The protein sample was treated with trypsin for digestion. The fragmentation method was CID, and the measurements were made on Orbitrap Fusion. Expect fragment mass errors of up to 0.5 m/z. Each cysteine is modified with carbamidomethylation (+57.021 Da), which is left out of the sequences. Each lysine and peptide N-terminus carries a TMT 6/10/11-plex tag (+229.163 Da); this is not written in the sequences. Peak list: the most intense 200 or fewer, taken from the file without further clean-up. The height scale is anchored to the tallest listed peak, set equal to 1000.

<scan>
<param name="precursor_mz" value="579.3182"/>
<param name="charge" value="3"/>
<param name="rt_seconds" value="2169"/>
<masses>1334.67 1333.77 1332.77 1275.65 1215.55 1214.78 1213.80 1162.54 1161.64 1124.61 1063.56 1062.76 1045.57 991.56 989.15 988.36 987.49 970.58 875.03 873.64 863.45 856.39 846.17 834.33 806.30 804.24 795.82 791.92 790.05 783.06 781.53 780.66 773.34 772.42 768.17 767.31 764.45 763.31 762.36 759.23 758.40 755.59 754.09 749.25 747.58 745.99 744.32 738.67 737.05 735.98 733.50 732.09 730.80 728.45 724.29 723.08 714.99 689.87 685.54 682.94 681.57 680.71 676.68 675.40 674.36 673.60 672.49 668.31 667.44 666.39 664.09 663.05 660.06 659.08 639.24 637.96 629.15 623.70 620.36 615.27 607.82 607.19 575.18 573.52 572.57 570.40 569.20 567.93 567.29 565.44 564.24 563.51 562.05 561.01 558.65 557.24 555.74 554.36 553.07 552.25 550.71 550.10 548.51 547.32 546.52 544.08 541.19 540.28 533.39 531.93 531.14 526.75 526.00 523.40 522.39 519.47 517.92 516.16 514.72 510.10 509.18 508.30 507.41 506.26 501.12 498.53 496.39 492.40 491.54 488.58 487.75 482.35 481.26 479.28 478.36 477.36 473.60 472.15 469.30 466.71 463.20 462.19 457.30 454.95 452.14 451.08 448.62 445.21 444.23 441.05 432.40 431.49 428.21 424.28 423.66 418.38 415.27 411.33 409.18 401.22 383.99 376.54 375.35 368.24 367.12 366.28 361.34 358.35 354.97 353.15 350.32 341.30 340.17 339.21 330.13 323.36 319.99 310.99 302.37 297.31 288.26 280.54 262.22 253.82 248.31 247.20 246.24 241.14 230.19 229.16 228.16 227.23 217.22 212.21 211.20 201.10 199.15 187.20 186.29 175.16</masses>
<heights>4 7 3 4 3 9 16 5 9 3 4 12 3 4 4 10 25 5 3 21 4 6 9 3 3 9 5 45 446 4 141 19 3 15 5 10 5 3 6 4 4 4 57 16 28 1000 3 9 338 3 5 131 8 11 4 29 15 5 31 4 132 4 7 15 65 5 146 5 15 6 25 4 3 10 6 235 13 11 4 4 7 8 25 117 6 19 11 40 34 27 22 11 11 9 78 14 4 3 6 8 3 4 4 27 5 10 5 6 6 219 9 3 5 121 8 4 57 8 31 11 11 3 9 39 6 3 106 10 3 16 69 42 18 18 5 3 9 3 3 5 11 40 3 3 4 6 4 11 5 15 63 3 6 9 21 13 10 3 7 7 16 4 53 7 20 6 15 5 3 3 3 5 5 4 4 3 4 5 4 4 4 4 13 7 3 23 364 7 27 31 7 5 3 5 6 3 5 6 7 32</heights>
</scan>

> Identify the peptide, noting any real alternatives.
{"HRPENQAVLSEAR": "high, 99%"}

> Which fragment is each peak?
y1 at 175.16, y2 at 246.24, y4 at 462.19, y5 at 575.18, y6 at 674.36, y8 at 873.64, y9 at 987.49, y12^2+ at 685.54, b2 at 523.40, b5^2+ at 432.40, b6^2+ at 496.39, b7^2+ at 531.93, b9^2+ at 637.96, b10^2+ at 681.57, b11^2+ at 745.99, b12^2+ at 781.53, y2-17 at 229.16, b2-17 at 506.26, b10-18^2+ at 672.49, b11-18^2+ at 737.05, parent-18^3+ at 573.52, y4 isotope at 463.20, b2-17 isotope at 507.41, y6 isotope at 675.40, y9 isotope at 988.36

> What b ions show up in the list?
b2, b5, b6, b7, b9, b10, b11 and b12.

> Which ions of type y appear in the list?
y1, y2, y4, y5, y6, y8, y9 and y12.

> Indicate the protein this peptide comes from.
Uncharacterized protein (PAPYR_6556, A0ABQ8UJJ6), residues 839 to 851.

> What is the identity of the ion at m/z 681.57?
The annotation at m/z 681.57 is b10^2+, which stands for the first 10 residues (HRPENQAVLS), charge 2+.